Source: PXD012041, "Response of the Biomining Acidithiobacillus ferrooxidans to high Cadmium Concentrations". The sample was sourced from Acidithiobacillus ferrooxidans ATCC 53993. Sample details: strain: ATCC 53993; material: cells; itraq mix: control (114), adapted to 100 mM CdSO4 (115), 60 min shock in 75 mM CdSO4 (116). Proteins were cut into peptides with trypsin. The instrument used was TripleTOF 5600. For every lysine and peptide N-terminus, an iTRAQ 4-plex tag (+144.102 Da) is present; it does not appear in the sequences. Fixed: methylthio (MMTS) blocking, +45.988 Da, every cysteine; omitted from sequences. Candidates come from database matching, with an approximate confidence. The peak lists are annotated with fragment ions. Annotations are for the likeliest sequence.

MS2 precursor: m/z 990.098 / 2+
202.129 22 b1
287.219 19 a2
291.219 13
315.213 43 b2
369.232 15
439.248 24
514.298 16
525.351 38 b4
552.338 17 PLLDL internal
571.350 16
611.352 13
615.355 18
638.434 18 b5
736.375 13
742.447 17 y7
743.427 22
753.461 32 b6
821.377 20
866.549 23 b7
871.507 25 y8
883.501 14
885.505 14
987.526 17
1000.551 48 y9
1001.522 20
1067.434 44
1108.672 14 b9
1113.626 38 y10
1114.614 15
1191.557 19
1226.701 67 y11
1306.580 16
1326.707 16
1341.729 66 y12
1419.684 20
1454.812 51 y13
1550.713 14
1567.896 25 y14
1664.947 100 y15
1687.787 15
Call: GLPLLDLIEEGNLGLIR
Probability: 0.90
Competing matches: none
Chemical formula: C87[13C]3H155N22[15N]O26
Calculated mass: 1978.1585 Da
Matched intensity: 63%
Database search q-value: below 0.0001
Measured neutral mass: 1978.181 Da